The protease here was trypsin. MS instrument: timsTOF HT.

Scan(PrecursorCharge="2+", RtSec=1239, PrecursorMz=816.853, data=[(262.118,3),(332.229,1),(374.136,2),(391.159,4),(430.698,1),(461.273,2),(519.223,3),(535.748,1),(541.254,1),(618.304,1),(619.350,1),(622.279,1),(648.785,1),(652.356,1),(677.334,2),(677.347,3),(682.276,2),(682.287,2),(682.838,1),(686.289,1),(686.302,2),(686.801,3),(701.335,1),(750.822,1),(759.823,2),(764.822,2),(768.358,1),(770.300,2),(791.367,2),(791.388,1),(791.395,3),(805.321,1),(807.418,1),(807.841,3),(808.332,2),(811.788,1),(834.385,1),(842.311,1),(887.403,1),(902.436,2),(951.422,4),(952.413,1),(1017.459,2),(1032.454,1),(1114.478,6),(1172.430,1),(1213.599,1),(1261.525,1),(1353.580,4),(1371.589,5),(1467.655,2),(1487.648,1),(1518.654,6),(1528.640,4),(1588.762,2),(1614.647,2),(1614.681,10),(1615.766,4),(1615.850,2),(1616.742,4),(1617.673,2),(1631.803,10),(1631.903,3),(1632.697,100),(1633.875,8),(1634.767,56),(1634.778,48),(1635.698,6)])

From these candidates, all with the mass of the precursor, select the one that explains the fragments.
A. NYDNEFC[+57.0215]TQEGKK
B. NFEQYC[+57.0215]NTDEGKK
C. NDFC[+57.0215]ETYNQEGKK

Option B: NFEQYC[+57.0215]NTDEGKK. The matched b and y ions number 5 for A, 16 for B and 5 for C.

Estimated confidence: very strong, 99%
Annotated peaks: [(1632.70, "precursor"), (1114.48, "y9"), (1518.65, "y12"), (1371.59, "y11"), (951.42, "y8"), (1353.58, "y11-H2O"), (391.16, "b3"), (519.22, "b4"), (807.84, "precursor-H2O(2+)"), (686.80, "y11(2+) 13C"), (677.35, "y6"), (262.12, "b2"), (686.30, "y11(2+)"), (759.82, "y12(2+)"), (374.14, "b3-NH3"), (808.33, "precursor-NH3(2+)"), (461.27, "y4"), (682.29, "b5"), (1172.43, "b9"), (750.82, "y12-H2O(2+)"), (332.23, "y3"), (842.31, "b6"), (791.39, "y7")]